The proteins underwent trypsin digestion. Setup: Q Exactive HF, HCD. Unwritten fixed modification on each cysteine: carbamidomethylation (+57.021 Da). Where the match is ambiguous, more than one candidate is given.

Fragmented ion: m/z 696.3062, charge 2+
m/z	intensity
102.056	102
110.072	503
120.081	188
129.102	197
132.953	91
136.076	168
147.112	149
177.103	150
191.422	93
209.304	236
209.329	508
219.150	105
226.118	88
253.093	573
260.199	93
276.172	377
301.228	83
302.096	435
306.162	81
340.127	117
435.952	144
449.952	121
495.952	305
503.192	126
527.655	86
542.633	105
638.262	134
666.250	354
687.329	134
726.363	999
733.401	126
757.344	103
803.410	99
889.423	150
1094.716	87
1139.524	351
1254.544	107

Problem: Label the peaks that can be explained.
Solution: 306.162 (y2+), 726.363 (y6+), 889.423 (y7+), 1139.524 (y9+), 1254.544 (y10+), 253.093 (b2+), 340.127 (b3+), 503.192 (b4+), 666.250 (b5+), 638.262 (a5+), 102.056 (imm. E), 110.072 (imm. H), 136.076 (imm. Y)

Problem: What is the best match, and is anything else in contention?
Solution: HDSYYPPPEMR
Assignment confidence: 99%
Other candidates: none close

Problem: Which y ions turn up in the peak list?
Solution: y2, y6, y7, y9 and y10.

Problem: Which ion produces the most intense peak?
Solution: That peak, m/z 726.363, is y6+: the last 6 residues (PPPEMR), charge 1+.

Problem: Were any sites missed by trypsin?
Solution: No missed sites.

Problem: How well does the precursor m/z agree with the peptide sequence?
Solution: Using the theoretical m/z of 696.3061, one obtains an error of +0.2 ppm.